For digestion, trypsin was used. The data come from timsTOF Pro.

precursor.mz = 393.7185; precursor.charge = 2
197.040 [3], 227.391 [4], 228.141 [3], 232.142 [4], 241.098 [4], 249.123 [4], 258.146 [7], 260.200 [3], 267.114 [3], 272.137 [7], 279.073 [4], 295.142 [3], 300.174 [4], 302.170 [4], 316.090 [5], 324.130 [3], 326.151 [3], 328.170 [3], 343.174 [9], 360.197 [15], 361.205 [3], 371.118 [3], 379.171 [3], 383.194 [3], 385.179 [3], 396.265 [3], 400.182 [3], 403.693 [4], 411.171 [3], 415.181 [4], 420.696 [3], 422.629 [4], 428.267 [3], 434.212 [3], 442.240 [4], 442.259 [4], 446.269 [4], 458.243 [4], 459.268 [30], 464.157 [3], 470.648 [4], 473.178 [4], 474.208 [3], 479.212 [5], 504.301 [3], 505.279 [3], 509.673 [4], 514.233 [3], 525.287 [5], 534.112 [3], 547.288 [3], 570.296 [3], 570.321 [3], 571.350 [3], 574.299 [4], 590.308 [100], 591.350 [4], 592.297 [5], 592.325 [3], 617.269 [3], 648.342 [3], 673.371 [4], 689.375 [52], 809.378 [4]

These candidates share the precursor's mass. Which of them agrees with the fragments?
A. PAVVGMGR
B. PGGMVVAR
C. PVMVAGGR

Answer: C

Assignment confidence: 0.99
Ions assigned:
y2 232.142
y4 360.197
y5 459.268
y6 590.308
y7 689.375
b3 328.170
y3-NH3 272.137
y4-NH3 343.174
y5-NH3 442.240
a3 300.174